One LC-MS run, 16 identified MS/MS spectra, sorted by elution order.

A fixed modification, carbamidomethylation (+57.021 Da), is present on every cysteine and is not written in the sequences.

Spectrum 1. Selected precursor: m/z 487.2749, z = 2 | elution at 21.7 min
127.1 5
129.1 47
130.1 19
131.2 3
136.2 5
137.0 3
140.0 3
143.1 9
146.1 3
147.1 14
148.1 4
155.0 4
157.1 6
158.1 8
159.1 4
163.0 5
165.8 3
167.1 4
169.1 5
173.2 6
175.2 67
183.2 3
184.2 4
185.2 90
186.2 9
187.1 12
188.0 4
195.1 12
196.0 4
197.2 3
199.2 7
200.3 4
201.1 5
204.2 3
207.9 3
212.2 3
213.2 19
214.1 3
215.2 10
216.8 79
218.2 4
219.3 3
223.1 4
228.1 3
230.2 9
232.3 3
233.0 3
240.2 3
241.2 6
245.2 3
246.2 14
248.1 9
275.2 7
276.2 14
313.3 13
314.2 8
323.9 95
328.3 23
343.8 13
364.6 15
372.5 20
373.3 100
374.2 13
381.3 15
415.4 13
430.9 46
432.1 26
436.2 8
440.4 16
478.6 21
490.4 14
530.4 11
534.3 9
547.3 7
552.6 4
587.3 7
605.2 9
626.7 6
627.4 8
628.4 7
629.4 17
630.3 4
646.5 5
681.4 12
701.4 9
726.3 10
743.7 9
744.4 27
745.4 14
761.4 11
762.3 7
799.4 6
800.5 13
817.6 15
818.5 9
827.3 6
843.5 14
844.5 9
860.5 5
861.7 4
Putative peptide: IVDVDTRR 99%
Labelled peaks:
ion	m/z
y(1)-NH3	158.1
y(1)	175.2
a(2)	185.2
b(2)-H2O	195.1
b(2)	213.2
y(5)++	323.9
b(3)	328.3
y(6)++	381.3
y(7)++	430.9
parent-H2O++	478.6
y(4)	547.3
y(5)-NH3	629.4
y(5)-NH3 M+1	630.3
y(5)	646.5
y(6)-NH3	744.4
y(6)-NH3 M+1	745.4
y(6)	761.4
y(6) M+1	762.3
b(7)	799.4
y(7)-NH3	843.5
y(7)-NH3 M+1	844.5
y(7)	860.5

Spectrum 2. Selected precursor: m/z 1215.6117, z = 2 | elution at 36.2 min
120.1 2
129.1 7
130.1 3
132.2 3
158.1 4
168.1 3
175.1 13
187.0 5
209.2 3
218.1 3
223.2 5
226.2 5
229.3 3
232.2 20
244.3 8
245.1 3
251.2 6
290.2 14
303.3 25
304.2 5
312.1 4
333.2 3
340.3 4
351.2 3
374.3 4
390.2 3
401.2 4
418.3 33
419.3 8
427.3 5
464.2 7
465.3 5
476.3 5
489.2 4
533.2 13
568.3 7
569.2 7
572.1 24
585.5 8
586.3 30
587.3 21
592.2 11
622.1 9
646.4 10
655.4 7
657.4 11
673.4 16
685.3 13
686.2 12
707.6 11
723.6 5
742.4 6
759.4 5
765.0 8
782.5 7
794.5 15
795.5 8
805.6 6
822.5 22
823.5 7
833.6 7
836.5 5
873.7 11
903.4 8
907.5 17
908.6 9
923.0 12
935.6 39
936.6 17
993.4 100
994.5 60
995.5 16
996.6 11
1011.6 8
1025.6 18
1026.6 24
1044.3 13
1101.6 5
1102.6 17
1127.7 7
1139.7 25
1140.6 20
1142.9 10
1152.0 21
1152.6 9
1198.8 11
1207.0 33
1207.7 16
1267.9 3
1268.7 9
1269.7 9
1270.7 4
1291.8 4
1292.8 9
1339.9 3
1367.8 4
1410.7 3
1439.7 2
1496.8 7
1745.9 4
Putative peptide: VEDKNVHIGPSDHVAWLDDRK 99%
Labelled peaks:
ion	m/z
y(1)-H2O	129.1
b(2)	229.3
y(2)	303.3
y(3)-NH3	401.2
y(3)	418.3
y(3) M+1	419.3
y(4)	533.2
b(5)-H2O	568.3
b(5)	586.3
y(5)	646.4
a(6)	657.4
a(7)	794.5
b(7)	822.5
b(7) M+1	823.5
y(15)++	873.7
y(7)	903.4
a(8)	907.5
y(16)++	923.0
b(8)	935.6
b(8) M+1	936.6
y(18)++	1044.3
y(19)++	1101.6
y(9)	1139.7
y(9) M+1	1140.6
b(20)++	1142.9
parent-H2O++	1207.0
b(12)	1291.8
b(13)-H2O	1410.7
y(15)	1745.9

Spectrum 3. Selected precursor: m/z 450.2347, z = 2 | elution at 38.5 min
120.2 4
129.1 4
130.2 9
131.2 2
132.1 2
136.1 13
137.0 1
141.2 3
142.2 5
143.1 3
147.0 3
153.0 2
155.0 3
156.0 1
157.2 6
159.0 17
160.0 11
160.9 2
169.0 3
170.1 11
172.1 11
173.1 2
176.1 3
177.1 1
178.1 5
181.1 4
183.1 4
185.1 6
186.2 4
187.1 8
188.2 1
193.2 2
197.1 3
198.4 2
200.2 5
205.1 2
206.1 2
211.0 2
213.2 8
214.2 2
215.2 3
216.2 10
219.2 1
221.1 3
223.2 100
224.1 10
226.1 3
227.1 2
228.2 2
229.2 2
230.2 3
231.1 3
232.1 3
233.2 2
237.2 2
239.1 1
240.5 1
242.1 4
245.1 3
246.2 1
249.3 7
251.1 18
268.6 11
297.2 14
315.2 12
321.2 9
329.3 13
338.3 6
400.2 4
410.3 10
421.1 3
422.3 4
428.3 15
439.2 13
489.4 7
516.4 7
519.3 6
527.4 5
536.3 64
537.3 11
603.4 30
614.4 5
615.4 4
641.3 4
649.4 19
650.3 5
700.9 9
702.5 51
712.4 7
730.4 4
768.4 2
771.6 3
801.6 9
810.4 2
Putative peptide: SYLPTYR 95%
Labelled peaks:
ion	m/z
immonium Y	136.1
y(1)-H2O	157.2
a(2)	223.2
b(2)	251.1
y(4)++	268.6
y(2)-NH3	321.2
y(2)	338.3
y(3)	439.2
y(4)-NH3	519.3
y(4)	536.3
y(4) M+1	537.3
y(5)	649.4
y(5) M+1	650.3

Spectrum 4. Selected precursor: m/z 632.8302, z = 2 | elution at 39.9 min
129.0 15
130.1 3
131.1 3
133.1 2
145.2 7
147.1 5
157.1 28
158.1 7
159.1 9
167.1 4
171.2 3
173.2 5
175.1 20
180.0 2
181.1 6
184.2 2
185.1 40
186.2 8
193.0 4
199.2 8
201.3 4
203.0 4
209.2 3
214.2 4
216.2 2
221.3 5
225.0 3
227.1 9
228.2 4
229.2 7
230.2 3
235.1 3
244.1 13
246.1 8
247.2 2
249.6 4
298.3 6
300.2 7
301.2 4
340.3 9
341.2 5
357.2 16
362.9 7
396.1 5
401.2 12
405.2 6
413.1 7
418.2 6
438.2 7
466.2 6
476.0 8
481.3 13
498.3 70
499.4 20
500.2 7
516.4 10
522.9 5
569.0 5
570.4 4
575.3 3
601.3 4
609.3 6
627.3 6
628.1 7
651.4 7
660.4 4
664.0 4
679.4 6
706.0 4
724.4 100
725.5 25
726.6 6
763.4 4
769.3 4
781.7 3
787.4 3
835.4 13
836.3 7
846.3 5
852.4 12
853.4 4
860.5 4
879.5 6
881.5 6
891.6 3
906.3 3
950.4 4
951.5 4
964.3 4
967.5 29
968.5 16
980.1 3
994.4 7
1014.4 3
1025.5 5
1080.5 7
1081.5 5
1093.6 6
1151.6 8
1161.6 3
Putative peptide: LALDQPEPPER 99%
Labelled peaks:
ion	m/z
y(1)-H2O or a(2)	157.1
b(2)-H2O	167.1
y(1)	175.1
b(2)	185.1
b(3)	298.3
y(3)	401.2
y(4)-NH3	481.3
y(4)	498.3
y(4) M+1	499.4
y(5)-H2O	609.3
y(5)	627.3
y(6)	724.4
y(6) M+1	725.5
y(7)-NH3	835.4
y(7)-NH3 M+1	836.3
y(7)	852.4
y(7) M+1	853.4
y(8)-NH3	950.4
y(8)	967.5
y(8) M+1	968.5
y(9)	1080.5
y(9) M+1	1081.5
y(10)	1151.6

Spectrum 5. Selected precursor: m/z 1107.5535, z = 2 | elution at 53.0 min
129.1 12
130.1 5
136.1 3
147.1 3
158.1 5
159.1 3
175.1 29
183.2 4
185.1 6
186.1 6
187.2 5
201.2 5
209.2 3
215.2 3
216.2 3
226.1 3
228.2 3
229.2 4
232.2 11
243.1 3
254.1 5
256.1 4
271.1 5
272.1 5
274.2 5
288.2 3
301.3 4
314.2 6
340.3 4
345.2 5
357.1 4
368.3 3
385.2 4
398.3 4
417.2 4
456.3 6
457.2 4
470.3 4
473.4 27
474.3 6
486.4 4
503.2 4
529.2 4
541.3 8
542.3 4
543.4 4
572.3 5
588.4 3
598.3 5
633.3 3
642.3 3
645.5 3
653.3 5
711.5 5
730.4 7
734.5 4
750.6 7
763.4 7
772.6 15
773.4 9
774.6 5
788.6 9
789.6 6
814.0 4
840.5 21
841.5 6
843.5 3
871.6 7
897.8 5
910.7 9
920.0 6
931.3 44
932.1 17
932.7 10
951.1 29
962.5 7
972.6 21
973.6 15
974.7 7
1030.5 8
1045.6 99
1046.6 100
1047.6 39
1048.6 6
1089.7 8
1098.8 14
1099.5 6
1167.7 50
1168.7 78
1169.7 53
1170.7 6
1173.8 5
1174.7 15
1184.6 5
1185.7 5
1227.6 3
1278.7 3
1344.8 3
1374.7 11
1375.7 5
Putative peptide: LAEARPSDSVLSEEAADNLAR 99%
Labelled peaks:
ion	m/z
y(1)	175.1
b(2)	185.1
y(2)-H2O	228.2
y(2)-NH3	229.2
b(3)	314.2
b(4)	385.2
y(4)-NH3	456.3
y(4)	473.4
y(4) M+1	474.3
b(5)	541.3
b(5) M+1	542.3
y(5)	588.4
y(6)-NH3	642.3
y(7)	730.4
b(8)	840.5
y(18)++	951.1
parent-H2O++	1098.8
y(13)	1374.7
y(13) M+1	1375.7

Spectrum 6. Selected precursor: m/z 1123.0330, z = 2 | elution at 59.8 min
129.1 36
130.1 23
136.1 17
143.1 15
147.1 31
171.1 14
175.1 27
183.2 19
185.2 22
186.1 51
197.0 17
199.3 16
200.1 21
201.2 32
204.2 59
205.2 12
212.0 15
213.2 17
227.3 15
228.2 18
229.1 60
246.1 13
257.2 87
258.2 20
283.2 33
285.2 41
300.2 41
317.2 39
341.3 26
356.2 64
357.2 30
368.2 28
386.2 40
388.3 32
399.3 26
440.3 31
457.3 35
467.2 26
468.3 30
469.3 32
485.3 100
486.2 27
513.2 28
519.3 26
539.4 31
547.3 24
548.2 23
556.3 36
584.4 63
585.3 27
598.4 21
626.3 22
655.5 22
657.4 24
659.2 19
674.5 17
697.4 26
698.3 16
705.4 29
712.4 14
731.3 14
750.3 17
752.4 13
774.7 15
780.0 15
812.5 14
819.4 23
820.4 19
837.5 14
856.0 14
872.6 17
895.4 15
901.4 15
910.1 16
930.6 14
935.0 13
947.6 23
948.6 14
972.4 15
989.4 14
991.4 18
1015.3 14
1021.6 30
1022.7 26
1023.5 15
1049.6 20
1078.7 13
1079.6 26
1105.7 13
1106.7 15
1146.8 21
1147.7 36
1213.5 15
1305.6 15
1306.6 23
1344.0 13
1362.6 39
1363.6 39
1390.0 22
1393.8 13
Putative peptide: VEAGQVIADGPCTQNGEMALGK 99%
Labelled peaks:
ion	m/z
y(1)-H2O	129.1
y(1)	147.1
y(2)-H2O	186.1
a(2)	201.2
y(2)	204.2
b(2)	229.1
b(3)	300.2
y(3)	317.2
y(4)	388.3
a(5)	457.3
b(5)-H2O	467.2
b(5)-NH3	468.3
b(5)	485.3
b(5) M+1	486.2
y(5)	519.3
a(6)	556.3
b(6)	584.4
b(6) M+1	585.3
b(7)	697.4
y(7)	705.4
b(8)-H2O	750.3
y(8)	819.4
y(9)	947.6
y(9) M+1	948.6
y(12)	1305.6
y(13)	1362.6
y(13) M+1	1363.6

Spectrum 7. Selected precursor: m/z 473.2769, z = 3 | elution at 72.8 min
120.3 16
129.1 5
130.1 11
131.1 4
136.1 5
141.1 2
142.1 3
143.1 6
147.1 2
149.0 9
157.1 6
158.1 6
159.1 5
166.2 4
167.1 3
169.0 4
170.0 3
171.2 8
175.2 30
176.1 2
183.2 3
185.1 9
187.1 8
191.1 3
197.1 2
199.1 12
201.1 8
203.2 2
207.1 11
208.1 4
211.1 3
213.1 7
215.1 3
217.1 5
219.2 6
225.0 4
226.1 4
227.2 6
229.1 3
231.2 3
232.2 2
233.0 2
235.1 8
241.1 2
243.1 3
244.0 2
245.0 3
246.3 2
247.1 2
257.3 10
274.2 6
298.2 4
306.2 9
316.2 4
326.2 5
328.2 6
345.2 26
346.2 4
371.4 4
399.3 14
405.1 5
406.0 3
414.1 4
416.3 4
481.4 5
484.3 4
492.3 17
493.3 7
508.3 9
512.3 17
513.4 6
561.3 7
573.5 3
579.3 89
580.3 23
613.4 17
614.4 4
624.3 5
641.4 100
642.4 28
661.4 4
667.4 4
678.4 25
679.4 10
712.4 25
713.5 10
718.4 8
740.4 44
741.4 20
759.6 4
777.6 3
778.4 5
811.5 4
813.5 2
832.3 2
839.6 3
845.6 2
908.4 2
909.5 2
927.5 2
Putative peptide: RLELEVVSFAVR 99%
Labelled peaks:
ion	m/z
a(1)	129.1
y(1)-H2O	157.1
y(1)-NH3	158.1
y(1)	175.2
y(2)	274.2
y(3)-NH3	328.2
y(3)	345.2
b(3)	399.3
y(4)	492.3
y(4) M+1	493.3
b(4)	512.3
b(4) M+1	513.4
y(5)-H2O	561.3
y(5)	579.3
y(5) M+1	580.3
a(5) or b(11)-H2O++	613.4
b(5)-NH3	624.3
b(5)	641.4
b(5) M+1	642.4
y(6)	678.4
y(6) M+1	679.4
b(6)	740.4
b(6) M+1	741.4
y(7)	777.6
b(7)	839.6

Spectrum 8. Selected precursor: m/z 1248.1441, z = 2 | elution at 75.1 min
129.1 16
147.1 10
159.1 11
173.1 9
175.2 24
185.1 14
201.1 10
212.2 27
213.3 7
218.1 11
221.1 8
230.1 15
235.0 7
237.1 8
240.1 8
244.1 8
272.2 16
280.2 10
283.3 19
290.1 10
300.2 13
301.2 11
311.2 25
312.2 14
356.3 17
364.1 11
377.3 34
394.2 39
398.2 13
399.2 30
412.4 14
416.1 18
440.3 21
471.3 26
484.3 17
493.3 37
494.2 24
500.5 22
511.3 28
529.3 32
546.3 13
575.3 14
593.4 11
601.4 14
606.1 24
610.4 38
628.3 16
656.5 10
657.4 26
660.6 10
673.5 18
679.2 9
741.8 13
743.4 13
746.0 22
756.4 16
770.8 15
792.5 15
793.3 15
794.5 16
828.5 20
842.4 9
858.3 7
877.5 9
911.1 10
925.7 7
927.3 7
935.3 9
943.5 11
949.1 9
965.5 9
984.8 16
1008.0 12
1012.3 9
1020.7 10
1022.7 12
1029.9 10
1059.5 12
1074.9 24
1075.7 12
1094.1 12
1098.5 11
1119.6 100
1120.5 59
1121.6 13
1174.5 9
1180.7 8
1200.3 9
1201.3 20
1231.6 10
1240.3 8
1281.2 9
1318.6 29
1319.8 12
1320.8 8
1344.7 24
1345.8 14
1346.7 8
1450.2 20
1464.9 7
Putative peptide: GATVSLVYLSADAKPGATGLESTMR 99%
Labelled peaks:
ion	m/z
b(2)	129.1
y(1)	175.2
b(3)-H2O	212.2
b(3)	230.1
b(4)-H2O	311.2
b(5)-H2O	398.2
b(5)	416.1
b(6)-H2O	511.3
b(6)	529.3
b(7)-H2O	610.4
b(7)	628.3
y(7)	793.3
y(18)-H2O++	925.7
y(9)	965.5
y(10)	1022.7
y(11)	1119.6
y(11) M+1	1120.5
y(13)	1318.6
y(13) M+1	1319.8

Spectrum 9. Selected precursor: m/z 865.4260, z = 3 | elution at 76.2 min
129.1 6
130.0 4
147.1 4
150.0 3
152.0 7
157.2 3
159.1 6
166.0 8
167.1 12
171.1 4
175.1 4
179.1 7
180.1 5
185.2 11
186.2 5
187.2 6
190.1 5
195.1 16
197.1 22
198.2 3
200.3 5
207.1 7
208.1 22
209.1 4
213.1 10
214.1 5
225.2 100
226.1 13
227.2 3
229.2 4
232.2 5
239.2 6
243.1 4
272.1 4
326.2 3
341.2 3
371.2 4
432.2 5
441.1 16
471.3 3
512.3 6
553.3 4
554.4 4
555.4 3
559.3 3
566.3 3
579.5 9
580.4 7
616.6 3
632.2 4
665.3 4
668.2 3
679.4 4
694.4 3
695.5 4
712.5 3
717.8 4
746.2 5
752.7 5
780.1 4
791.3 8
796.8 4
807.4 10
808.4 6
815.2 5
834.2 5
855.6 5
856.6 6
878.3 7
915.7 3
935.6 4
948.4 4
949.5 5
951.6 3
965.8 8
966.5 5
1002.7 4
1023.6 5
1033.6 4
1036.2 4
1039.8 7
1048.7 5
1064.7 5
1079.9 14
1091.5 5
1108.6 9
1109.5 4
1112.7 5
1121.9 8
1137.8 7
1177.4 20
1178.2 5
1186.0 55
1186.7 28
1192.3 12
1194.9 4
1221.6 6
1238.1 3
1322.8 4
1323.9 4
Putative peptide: SHPDLDVNSHGLTLWDLDREFK 99%
Labelled peaks:
ion	m/z
y(1)	147.1
immonium W	159.1
a(2)	197.1
b(2)-NH3	208.1
b(2)	225.2
y(4)	579.5
b(6)	665.3
y(5)	694.4
y(6)	807.4
y(6) M+1	808.4
y(16)++	965.8
y(18)++	1079.9
y(8)	1108.6
y(8) M+1	1109.5
y(20)++	1186.0
y(9)	1221.6
y(10)	1322.8
y(10) M+1	1323.9

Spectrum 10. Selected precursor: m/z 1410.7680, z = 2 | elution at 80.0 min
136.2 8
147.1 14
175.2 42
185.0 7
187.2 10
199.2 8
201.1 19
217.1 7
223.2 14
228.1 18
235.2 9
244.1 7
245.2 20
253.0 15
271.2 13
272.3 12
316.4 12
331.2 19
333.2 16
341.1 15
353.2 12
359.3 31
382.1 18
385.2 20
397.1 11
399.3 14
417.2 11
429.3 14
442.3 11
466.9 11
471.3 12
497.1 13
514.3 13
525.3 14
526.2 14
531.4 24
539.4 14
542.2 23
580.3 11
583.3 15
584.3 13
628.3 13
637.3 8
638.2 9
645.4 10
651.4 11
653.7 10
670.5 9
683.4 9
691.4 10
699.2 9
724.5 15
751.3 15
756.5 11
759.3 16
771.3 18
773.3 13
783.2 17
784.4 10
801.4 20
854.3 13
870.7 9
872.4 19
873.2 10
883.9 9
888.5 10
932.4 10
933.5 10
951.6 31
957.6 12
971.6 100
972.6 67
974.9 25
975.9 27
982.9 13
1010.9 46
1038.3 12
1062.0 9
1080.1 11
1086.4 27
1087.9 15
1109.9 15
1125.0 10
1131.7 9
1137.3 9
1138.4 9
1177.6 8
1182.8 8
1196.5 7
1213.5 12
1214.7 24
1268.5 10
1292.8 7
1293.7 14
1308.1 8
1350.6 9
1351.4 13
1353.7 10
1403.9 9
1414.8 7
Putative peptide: MLGTQAAGAAPLVTGAPVKDPETIATAIR 90%
Labelled peaks:
ion	m/z
y(1)	175.2
a(2)	217.1
b(2)	245.2
y(2)-NH3	271.2
y(3)	359.3
b(4)-H2O	385.2
y(4)-H2O	442.3
b(5)-NH3	514.3
y(5) or b(5)	531.4
a(7)	645.4
b(9)	801.4
b(10)	872.4
b(10) M+1	873.2
b(11)-H2O	951.6
y(9)	971.6
y(9) M+1	972.6
y(20)++	1010.9
y(11)	1214.7

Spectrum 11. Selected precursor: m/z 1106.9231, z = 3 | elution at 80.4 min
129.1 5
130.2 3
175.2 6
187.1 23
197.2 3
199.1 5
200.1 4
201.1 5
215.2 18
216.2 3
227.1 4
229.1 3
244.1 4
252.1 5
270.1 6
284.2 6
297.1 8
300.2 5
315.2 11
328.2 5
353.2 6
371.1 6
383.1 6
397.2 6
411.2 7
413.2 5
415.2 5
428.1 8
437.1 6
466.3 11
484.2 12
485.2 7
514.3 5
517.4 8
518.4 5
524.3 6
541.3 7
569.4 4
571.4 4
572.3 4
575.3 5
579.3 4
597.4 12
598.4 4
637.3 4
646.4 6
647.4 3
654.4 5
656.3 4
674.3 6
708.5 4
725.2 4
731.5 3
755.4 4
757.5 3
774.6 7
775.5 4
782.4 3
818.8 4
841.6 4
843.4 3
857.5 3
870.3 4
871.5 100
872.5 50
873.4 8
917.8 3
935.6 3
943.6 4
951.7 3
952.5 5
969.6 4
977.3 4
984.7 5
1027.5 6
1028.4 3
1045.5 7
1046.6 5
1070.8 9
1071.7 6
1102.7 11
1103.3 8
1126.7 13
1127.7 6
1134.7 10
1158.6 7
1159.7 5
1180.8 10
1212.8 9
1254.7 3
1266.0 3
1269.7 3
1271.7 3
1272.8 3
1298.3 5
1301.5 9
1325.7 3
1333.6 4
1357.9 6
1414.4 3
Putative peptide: QADIIIAAVGVPHM(ox)VTADM(ox)VKPGAAVVDVGVSR 90%
Labelled peaks:
ion	m/z
y(1)	175.2
b(3)-H2O	297.1
b(3)	315.2
b(4)-NH3	411.2
b(4)	428.1
y(5)	517.4
b(5)-NH3	524.3
b(5)	541.3
b(6)	654.4
b(7)-NH3	708.5
y(7)	731.5
b(10)	952.5
y(12)	1126.7
y(12) M+1	1127.7
y(22)++	1134.7
y(24)++	1212.8
y(13)	1254.7

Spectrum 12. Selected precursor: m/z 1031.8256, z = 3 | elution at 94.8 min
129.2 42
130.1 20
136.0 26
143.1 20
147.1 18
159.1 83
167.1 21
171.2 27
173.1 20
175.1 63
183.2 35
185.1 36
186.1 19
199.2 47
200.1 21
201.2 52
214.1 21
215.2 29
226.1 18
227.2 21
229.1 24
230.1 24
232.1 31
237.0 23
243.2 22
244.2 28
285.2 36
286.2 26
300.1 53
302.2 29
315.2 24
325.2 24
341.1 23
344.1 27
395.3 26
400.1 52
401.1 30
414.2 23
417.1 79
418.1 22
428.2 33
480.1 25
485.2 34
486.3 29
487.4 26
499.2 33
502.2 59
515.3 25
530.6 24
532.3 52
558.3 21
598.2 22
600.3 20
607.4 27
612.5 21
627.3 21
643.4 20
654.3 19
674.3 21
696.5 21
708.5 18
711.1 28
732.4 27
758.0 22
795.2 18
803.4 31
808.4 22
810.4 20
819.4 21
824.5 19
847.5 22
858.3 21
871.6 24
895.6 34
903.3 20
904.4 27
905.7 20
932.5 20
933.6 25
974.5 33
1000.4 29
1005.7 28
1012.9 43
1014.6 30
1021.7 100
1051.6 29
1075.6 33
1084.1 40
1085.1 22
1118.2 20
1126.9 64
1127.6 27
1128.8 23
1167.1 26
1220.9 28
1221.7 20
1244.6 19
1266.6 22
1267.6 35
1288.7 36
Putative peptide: WDDLIAEPLPSDQALYCTTTATVHYGR 99%
Labelled peaks:
ion	m/z
immonium Y	136.0
immonium W	159.1
y(1)	175.1
y(2)-H2O	214.1
y(2)	232.1
b(2)	302.2
y(3)	395.3
b(3)	417.1
b(3) M+1	418.1
y(4)-NH3 or y(13)+++	515.3
y(4)	532.3
b(5)	643.4
y(6)	732.4
y(7)	803.4
y(15)++	871.6
y(8)	904.4
y(9)	1005.7
y(11)	1266.6

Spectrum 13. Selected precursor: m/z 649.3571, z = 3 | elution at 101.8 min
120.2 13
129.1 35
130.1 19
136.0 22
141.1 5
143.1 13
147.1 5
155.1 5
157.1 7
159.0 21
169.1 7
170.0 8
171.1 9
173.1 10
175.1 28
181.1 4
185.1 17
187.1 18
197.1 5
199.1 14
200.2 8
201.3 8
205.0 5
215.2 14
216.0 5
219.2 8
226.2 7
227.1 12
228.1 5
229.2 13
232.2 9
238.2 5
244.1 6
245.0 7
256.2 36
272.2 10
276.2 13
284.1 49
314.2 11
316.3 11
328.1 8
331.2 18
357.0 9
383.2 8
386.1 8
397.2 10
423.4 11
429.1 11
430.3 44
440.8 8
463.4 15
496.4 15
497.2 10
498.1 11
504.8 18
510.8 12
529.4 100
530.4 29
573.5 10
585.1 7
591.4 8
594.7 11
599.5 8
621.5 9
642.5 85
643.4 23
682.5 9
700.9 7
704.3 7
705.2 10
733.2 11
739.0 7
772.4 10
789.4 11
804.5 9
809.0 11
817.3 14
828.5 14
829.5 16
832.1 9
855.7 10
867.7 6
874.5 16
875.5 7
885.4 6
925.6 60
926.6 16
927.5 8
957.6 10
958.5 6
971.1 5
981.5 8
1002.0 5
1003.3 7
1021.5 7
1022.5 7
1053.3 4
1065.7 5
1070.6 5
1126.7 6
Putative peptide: FKDAELLGM(ox)PWIVVVGR 99%
Labelled peaks:
ion	m/z
y(1)-H2O	157.1
immonium W	159.0
y(1)	175.1
y(2)-NH3	215.2
y(2)	232.2
b(2)	276.2
y(3)-NH3	314.2
y(3)	331.2
y(4)	430.3
y(8)++	463.4
y(5)	529.4
y(5) M+1	530.4
b(5)	591.4
y(6)	642.5
y(6) M+1	643.4
b(6)	704.3
y(7)	828.5
b(8)	874.5
b(8) M+1	875.5
y(8)	925.6
y(8) M+1	926.6
b(9)	1021.5

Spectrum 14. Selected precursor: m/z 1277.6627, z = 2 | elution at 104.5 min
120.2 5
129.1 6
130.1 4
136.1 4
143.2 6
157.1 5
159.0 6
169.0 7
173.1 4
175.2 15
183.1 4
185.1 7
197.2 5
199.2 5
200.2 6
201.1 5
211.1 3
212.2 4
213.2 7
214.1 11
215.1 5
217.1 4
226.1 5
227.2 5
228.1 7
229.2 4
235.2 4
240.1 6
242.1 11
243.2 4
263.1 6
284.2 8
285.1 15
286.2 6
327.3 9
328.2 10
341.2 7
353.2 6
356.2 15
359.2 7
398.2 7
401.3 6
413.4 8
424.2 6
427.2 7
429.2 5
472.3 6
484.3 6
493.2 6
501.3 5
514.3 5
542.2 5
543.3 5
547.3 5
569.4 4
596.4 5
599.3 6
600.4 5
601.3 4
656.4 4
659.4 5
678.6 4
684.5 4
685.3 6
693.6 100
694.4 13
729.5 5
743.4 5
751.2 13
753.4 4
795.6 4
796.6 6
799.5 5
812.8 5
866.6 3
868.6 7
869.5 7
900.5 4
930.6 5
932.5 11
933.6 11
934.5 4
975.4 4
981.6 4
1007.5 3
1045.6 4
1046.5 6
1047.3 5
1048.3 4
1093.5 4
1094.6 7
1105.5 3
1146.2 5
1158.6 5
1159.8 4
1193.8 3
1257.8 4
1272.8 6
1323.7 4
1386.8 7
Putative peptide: AAAAALGDDPDTVEVLIGQM(ox)VNLVR 99%
Labelled peaks:
ion	m/z
b(2)	143.2
y(1)-H2O	157.1
y(1)	175.2
b(3)	214.1
b(4)	285.1
a(5)	328.2
b(5)	356.2
y(4)-NH3	484.3
y(4)	501.3
y(5)	600.4
y(12)++	693.6
y(8)	932.5
y(9)	1045.6
y(10)	1158.6
y(10) M+1	1159.8
y(11)	1257.8
y(12)	1386.8

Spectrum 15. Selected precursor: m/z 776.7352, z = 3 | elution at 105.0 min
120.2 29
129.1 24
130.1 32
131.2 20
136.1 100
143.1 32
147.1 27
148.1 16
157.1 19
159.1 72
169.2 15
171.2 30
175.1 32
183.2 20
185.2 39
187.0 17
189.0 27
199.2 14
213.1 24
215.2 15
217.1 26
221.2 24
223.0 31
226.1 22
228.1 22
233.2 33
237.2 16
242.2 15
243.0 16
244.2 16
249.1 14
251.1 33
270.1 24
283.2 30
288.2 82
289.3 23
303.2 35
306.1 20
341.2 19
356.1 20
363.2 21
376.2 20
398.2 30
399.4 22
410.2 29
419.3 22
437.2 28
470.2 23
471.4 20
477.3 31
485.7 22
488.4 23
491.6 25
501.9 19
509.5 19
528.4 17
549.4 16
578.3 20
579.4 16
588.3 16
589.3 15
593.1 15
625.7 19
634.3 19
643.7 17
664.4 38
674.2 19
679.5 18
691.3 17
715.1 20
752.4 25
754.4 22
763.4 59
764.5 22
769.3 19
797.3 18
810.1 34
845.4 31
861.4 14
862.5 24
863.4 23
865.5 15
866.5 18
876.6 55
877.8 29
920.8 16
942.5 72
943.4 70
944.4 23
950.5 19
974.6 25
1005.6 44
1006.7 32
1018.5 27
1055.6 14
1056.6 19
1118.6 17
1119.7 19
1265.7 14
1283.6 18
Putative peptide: DTYGVSYFIVQIPHIETFAK 90%
Labelled peaks:
ion	m/z
immonium F	120.2
y(1)-H2O	129.1
immonium Y	136.1
y(1)	147.1
y(3)++	183.2
a(2)	189.0
b(2)-H2O	199.2
b(2)	217.1
b(4)	437.2
y(9)++	528.4
y(5)-NH3	578.3
y(7)	845.4
y(8)	942.5
y(9)	1055.6

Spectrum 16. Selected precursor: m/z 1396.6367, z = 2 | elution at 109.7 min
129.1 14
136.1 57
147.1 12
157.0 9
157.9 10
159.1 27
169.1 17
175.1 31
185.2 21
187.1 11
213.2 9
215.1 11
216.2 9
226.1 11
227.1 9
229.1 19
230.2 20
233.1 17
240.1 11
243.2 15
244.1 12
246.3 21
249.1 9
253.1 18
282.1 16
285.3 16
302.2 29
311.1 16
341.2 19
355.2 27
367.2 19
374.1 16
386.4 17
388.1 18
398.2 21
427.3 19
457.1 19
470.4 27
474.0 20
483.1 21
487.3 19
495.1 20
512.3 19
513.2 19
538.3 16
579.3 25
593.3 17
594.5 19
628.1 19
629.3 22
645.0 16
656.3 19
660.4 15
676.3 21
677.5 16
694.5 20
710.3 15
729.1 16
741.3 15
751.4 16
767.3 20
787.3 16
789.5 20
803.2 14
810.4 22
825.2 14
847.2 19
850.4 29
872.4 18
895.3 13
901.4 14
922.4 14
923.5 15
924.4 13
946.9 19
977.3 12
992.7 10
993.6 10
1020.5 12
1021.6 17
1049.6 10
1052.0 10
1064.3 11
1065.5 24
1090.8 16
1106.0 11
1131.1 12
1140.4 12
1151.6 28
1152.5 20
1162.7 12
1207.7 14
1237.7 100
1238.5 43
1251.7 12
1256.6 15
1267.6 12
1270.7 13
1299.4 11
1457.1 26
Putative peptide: GVYPPCSAFETWFVSAALDDDAFAR 90%
Labelled peaks:
ion	m/z
a(2)	129.1
immonium Y	136.1
b(2)	157.0
immonium W	159.1
y(1)	175.1
y(2)	246.3
b(3)-H2O	302.2
y(5)	579.3
b(6)-H2O	656.3
y(6)-H2O	676.3
y(6)	694.5
y(8)	922.4
y(9)	993.6
y(11)	1151.6
y(11) M+1	1152.5

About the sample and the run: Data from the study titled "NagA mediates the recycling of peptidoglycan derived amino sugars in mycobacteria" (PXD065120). Species: Mycolicibacterium smegmatis. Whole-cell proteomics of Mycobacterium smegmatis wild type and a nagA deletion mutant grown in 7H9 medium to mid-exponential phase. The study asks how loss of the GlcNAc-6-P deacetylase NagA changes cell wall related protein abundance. Conditions of this sample: material: whole cells; medium: Middlebrook 7H9; time: mid-exponential phase (OD600 0.8); genotype: wild type. Proteins were cut into peptides with trypsin. Instrument for these spectra: Orbitrap Fusion. MS2 resolution: low (0.5 m/z tolerance).